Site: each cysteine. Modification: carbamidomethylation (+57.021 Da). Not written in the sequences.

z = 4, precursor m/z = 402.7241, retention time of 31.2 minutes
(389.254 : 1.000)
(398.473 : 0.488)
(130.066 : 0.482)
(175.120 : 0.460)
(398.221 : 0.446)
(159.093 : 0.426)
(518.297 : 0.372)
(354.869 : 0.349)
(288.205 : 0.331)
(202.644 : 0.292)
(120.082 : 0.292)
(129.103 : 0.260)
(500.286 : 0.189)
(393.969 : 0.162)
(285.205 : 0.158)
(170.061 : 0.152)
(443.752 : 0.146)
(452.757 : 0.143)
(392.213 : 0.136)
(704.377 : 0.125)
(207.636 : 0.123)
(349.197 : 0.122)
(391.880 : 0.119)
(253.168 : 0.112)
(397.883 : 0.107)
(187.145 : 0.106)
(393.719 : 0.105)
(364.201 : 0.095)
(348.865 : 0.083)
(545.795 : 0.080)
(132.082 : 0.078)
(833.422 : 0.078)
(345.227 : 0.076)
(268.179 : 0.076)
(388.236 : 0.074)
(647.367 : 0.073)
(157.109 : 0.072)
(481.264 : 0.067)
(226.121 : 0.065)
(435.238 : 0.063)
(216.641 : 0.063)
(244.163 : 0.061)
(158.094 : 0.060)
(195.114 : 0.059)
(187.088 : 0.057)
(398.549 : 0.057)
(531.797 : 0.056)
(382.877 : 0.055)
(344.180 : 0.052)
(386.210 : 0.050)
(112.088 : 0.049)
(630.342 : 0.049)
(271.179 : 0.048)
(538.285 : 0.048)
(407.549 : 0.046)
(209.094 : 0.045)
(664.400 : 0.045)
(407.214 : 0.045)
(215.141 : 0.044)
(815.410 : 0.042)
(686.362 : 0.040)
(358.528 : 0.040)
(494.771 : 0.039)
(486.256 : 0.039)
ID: RKFTNKEWETIR
Estimated probability: 99%
Modifications: none; Precursor error: +5.8 ppm; Backbone bonds with an ion: 10 of 11; From protein: L-aminoadipate-semialdehyde dehydrogenase-phosphopantetheinyl transferase (AASDHPPT, Q9NRN7); Observed mass: 1606.867 Da; Residues the ladder does not order: R1-K2
Interpreted peaks: 389.254 y(3), 398.473 precursor-NH3^4+, 175.120 y(1), 398.221 precursor-H2O^4+, 159.093 W immonium, 518.297 y(4), 288.205 y(2), 120.082 F immonium, 500.286 y(4)-H2O, 285.205 b(2), 443.752 b(7)-H2O^2+, 452.757 b(7)^2+, 704.377 y(5), 207.636 b(3)-H2O^2+, 187.145 TI-CO internal, 364.201 b(8)^3+, 545.795 b(8)^2+, 833.422 y(6), 268.179 b(2)-NH3, 388.236 b(6)^2+, 647.367 b(5), 157.109 y(1)-H2O, 481.264 y(7)^2+, 216.641 b(3)^2+, 158.094 y(1)-NH3, 344.180 y(5)-NH3^2+, 112.088 R-NH3 immonium, 630.342 b(5)-NH3, 271.179 y(2)-NH3, 538.285 y(8)^2+, 407.549 b(9)^3+ isotope, 407.214 b(9)^3+, 215.141 TI internal, 815.410 y(6)-H2O, 686.362 y(5)-H2O

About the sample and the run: This one is from Homo sapiens. The protease used was trypsin. The spectra were recorded with HCD fragmentation.